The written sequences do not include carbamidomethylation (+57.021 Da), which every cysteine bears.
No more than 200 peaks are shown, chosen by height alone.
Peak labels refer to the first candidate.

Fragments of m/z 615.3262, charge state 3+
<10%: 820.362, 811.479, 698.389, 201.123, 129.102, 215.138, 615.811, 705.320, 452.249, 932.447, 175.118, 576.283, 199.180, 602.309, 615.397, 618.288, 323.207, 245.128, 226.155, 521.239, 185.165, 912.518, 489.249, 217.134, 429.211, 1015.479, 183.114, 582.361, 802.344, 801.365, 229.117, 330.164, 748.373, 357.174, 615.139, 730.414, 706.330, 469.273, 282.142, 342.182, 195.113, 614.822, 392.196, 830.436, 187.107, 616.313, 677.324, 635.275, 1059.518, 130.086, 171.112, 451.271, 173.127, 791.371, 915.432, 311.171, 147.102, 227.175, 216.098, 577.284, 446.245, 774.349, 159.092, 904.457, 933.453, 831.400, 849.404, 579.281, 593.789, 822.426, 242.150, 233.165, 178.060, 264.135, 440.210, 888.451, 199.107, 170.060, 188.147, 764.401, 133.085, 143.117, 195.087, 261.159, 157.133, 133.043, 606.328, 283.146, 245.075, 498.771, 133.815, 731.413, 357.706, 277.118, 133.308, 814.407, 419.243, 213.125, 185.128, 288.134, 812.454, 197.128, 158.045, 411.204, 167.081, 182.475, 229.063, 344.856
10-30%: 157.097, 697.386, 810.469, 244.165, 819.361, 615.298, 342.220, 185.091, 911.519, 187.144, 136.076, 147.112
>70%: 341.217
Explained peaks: 147.11 [y1]; 244.17 [y2]; 341.22 [y3]; 171.11 [y3²⁺]; 469.27 [y4]; 582.36 [y5]; 697.39 [y6]; 810.47 [y7]; 911.52 [y8]; 185.09 [b2]; 282.14 [b3]; 429.21 [b4]; 576.28 [b5]; 705.32 [b6]; 819.36 [b7]; 932.45 [b8]; 129.10 [y1-H2O]; 130.09 [y1-NH3]; 226.16 [y2-H2O]; 323.21 [y3-H2O]; 452.25 [y4-NH3]; 167.08 [b2-H2O]; 264.14 [b3-H2O]; 411.20 [b4-H2O]; 801.37 [b7-H2O]; 802.34 [b7-NH3]; 915.43 [b8-NH3]; 1015.48 [b9-H2O]; 157.10 [a2]; 677.32 [a6]; 791.37 [a7]; 904.46 [a8]; 187.14 [LT-CO internal]; 195.11 [PP internal]; 197.13 [LT-H2O internal]; 201.12 [LD-CO internal]; 215.14 [LT internal]; 217.13 [PF-CO internal]; 229.12 [LD internal]; 242.15 [LQ internal]; 245.13 [PF internal]; 277.12 [FE internal]; 330.16 [TLD internal]; 342.18 [PPF internal]; 357.17 [ENL internal]; 392.20 [PFF internal]; 489.25 [PPFF internal]; 521.24 [PFFE internal]; 618.29 [PPFFE internal]; 188.15 [LT-CO internal M+1]; 342.22 [y3 M+1]; 577.28 [b5 M+1]; 698.39 [y6 M+1]; 811.48 [y7 M+1]; 820.36 [b7 M+1]; 912.52 [y8 M+1]; 933.45 [b8 M+1]
Candidate: SPPFFENLTLDLQPPK at M+1
Certainty: 90%
Other possibilities: -
Monoisotopic mass: 1841.9564 Da | Intensity explained: 75% | Bonds covered: 14 of 15 | Measured neutral mass: 1842.957 Da (M+1 peak)

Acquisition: Sample organism: Homo sapiens. Experimental condition: material: colon mucosal biopsy (sigmoid colon); clinical group: healthy; treatment: RNAlater; time: 0 min before stabilization; method: label-free nanoLC-MS/MS, Q Exactive Plus, positive HCD. Proteins were proteolysed with trypsin. The fragmentation method was HCD.